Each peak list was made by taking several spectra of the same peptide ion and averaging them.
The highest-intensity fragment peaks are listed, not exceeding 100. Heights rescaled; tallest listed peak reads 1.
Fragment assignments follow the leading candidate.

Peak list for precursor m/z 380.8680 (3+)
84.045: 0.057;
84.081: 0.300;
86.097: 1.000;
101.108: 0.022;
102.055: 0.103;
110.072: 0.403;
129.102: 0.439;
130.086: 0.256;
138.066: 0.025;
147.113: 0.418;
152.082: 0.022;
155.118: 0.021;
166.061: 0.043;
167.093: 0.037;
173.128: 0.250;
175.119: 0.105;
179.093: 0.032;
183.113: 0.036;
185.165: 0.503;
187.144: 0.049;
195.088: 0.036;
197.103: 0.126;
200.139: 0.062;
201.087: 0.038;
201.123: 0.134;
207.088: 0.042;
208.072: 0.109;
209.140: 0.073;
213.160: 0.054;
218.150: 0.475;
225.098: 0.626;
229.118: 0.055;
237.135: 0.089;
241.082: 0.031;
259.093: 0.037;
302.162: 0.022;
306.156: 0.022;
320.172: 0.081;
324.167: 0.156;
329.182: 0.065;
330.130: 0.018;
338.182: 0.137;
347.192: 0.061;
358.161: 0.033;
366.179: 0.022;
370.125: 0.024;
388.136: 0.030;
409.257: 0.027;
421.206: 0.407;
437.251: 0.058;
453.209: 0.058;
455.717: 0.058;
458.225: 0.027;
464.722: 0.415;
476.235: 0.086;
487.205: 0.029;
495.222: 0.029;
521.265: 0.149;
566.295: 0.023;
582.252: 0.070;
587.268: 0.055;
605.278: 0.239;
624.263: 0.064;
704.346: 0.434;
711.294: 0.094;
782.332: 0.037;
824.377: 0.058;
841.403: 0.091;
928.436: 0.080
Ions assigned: 147.113 y1 +K; 218.150 y2 +A; 347.192 y3 +E; 476.235 y4 +E; 605.278 y5 +E; 704.346 y6 +V; 841.403 y7 +H; 421.206 y7 2+; 928.436 y8 +S; 464.722 y8 2+; 521.265 y9 2+ +I; 213.160 b2 +VI; 437.251 b4 +SH; 129.102 y1-H2O; 130.086 y1-NH3; 200.139 y2-H2O; 201.123 y2-NH3; 329.182 y3-H2O; 458.225 y4-H2O; 587.268 y5-H2O; 824.377 y7-NH3; 455.717 y8-H2O 2+; 185.165 a2; 409.257 a4; 197.103 int SH-CO; 201.087 int EA; 207.088 int SH-H2O; 209.140 int HV-CO; 225.098 int SH; 229.118 int VE; 237.135 int HV; 241.082 int EE-H2O; 259.093 int EE; 306.156 int SHV-H2O; 320.172 int ISH-H2O; 324.167 int SHV; 330.130 int EEA; 338.182 int ISH; 358.161 int VEE; 366.179 int HVE; 370.125 int EEE-H2O; 388.136 int EEE; 453.209 int SHVE; 487.205 int VEEE; 495.222 int HVEE; 84.045 imm(E-H2O); 84.081 imm(K-NH3); 86.097 imm(L/I); 101.108 imm(K); 102.055 imm(E); 110.072 imm(H)
Suggested sequence: VISHVEEEAK (secure)
Modifications: none
Calculated mass: 1139.5823 Da
Bond coverage: 9 of 9
Source protein: Universal stress protein F (uspF, P37903)
Residues: 20-29
Organism: Escherichia coli
Order taken from the database: none

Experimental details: The material is from Escherichia coli. Note that fragmentation was by HCD.